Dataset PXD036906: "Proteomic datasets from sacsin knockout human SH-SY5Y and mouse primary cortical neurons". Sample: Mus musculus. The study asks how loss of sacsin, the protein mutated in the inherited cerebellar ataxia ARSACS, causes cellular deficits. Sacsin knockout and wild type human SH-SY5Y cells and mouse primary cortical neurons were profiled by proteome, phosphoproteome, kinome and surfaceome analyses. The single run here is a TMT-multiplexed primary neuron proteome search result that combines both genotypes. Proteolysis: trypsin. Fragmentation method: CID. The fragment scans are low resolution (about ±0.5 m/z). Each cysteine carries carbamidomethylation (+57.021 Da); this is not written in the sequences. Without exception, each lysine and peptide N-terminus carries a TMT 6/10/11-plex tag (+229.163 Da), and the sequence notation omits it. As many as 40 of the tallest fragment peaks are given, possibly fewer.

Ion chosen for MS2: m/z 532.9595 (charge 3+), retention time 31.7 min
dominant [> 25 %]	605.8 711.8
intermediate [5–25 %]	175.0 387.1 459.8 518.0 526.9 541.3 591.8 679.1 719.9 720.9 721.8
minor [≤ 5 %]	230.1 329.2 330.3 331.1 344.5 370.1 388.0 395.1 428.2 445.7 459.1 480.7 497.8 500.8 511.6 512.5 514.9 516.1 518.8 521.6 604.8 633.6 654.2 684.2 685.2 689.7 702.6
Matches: {"TKTEYEPDR": 0.99}
Calculated monoisotopic mass: 1595.8561 Da; Precursor error: +0.4 ppm; Share of listed intensity explained: 67%; Bond coverage: 5 of 8; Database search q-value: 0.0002; Taxon: Mus musculus
Matched peaks: 175.0: y1; 387.1: y3; 679.1: y5; 633.6: y8++; 459.8: b4++; 541.3: b5++; 605.8: b6++; 711.8: b8++; 370.1: y3-NH3; 526.9: precursor-H2O+++; 388.0: y3 iso1